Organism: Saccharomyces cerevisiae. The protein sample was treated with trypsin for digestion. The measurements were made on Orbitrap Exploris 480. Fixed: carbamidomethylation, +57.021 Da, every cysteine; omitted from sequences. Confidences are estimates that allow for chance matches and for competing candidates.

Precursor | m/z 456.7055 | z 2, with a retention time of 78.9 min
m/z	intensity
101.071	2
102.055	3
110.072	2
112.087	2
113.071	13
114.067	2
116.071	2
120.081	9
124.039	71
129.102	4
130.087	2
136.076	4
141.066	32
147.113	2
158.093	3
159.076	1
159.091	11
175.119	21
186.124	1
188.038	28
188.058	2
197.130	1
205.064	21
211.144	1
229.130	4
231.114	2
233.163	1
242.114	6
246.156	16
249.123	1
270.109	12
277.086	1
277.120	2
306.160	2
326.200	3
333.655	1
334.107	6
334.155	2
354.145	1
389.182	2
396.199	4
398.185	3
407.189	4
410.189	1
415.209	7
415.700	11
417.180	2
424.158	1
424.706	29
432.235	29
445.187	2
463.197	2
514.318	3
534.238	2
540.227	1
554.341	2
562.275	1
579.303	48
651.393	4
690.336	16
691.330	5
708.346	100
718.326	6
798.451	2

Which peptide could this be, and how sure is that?
GM[+15.9949]EFWAR - very strong, 99%

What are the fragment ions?
imm. E at 102.055, imm. R-NH3 at 112.087, imm. F at 120.081, b2-CH4SO+ at 141.066, y1-NH3+ at 158.093, imm. W at 159.091, y1+ at 175.119, b2+ at 205.064, y2-NH3+ at 229.130, y2+ at 246.156, int(EF-CO) at 249.123, b3-CH4SO+ at 270.109, int(M[+15.9949]E) at 277.086, int(EF) at 277.120, int(FW-CO) at 306.160, b3+ at 334.107, int(FW) at 334.155, y3-NH3+ at 415.209, b4-CH4SO+ at 417.180, precursor-CH4SO++ at 424.706, y3+ at 432.235, int(EFW-H2O) at 445.187, int(EFW) at 463.197, int(EFWA) at 534.238, y4-NH3+ at 562.275, y4+ at 579.303, y5-H2O+ at 690.336, y5+ at 708.346

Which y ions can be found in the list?
y1, y2, y3, y4 and y5.

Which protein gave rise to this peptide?
Probable electron transfer flavoprotein-ubiquinone oxidoreductase, mitochondrial (CIR2, Q08822), residues 233 to 239.

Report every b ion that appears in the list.
b2 and b3.